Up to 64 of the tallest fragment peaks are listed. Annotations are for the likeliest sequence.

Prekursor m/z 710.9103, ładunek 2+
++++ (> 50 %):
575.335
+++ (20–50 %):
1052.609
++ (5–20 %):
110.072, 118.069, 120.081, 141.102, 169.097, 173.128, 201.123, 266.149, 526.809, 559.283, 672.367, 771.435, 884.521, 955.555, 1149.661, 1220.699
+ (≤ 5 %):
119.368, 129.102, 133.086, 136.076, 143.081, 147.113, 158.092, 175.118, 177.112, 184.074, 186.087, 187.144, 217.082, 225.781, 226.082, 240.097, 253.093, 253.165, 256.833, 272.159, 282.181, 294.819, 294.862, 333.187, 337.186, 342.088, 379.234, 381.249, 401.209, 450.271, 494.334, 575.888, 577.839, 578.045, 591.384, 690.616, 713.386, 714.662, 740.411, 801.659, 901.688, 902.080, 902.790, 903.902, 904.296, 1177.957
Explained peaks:
mz,ion
175.118,y1 +R
333.187,y3 +AS
559.283,y5 +PE
672.367,y6 +L
771.435,y7 +V
884.521,y8 +L
955.555,y9 +A
1052.609,y10 +P
526.809,y10^2+
1149.661,y11 +P
575.335,y11^2+
1220.699,y12 +A
201.123,b2 +TV
272.159,b3 +A
158.092,y1-NH3
173.128,a2
141.102,int(AP-CO)
169.097,int(AP)
266.149,int(APP)
282.181,int(PAL)
337.186,int(APPA)
379.234,int(PPAL)
381.249,int(PALV)
494.334,int(PALVL)
591.384,int(PPALVL)
Best match: TVAPPALVLPEASR
Assignment confidence: high, 99%
Formula: C64H109N17O19
Calculated mass: 1419.8086 Da
Error: -1.8 ppm
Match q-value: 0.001
Species: Phaffia rhodozyma
Neutral mass: 1419.806 Da
Stretches of unproven order: T1-V2, P10-E11, A12-S13

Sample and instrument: The sample was obtained from Phaffia rhodozyma. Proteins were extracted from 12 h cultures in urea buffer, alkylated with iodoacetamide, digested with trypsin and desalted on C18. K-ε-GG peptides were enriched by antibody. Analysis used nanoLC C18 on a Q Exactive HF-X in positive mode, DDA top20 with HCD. Recorded for this sample: strain: CBS 6938; material: cells; time: 12 h culture; extract: K-ε-GG ubiquitin remnant peptide enrichment. Proteolysis: trypsin. MS2 spectra: HCD, acquired on Q Exactive HF-X.